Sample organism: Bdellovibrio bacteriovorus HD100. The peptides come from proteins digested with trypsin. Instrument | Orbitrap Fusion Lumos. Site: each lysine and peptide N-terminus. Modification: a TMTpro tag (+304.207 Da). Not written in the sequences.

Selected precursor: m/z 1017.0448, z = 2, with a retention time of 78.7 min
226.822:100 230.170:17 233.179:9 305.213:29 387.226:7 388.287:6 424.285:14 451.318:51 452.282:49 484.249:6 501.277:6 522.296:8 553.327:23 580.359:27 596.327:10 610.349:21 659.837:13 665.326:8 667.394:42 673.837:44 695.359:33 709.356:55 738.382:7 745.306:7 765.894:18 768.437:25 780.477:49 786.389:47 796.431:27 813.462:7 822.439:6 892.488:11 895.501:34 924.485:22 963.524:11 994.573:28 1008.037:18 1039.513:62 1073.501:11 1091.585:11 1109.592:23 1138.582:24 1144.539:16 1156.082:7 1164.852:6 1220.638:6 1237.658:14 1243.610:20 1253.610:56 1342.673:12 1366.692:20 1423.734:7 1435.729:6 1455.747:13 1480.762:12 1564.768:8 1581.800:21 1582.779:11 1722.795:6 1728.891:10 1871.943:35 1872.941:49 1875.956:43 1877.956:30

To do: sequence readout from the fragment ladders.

Precursor m/z 1017.0448, charge 2+, neutral mass 2032.075 Da.

y series, reading in from the C-terminus, initial value water plus a proton (19.018):
y1 451.318: +432.300 = K(+304.21)
y2 580.359: +129.041 = E
y3 667.394: +87.035 = S
y4 780.477: +113.083 = L/I
y5 895.501: +115.024 = D
y6 994.573: +99.072 = V
y7 1109.592: +115.019 = D
y8 1237.658: +128.066 = Q
y9 1423.734: +186.076 = W
y10 1480.762: +57.028 = G
y11 1581.800: +101.038 = T
Between the last y ion and the whole peptide (MH+): 451.28 = F with the terminal +304.21

b ladder as read from the N-terminus, with a proton (1.007) as the base:
b1 452.282: +451.275 = F with the terminal +304.21
b2 553.327: +101.045 = T
b3 610.349: +57.022 = G
b4 796.431: +186.082 = W
b5 924.485: +128.054 = Q
b6 1039.513: +115.028 = D
b7 1138.582: +99.069 = V
b8 1253.610: +115.028 = D
b9 1366.692: +113.082 = L/I
b11 1582.779: +216.087 = a mass that would fit C + L/I, or D + T, or E + S
Difference between MH+ less water and the last b ion: 432.29 = K(+304.21)

Calculated mass 2032.076 Da; matched peptide FTGWQDVDLSEK. Caveat: nothing in these steps tells L from I.

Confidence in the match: 99%
Ions assigned: 451.318 (y1) | 580.359 (y2) | 667.394 (y3) | 780.477 (y4) | 895.501 (y5) | 994.573 (y6) | 1109.592 (y7) | 1237.658 (y8) | 1423.734 (y9) | 1480.762 (y10) | 1581.800 (y11) | 452.282 (b1) | 553.327 (b2) | 610.349 (b3) | 796.431 (b4) | 924.485 (b5) | 1039.513 (b6) | 1138.582 (b7) | 1253.610 (b8) | 1366.692 (b9) | 1582.779 (b11) | 1091.585 (y7-H2O) | 1220.638 (y8-NH3) | 1435.729 (b10-H2O) | 1564.768 (b11-H2O) | 424.285 (a1) | 768.437 (a4) | 1008.037 (precursor-H2O 2+) | 305.213 (cleaved tag)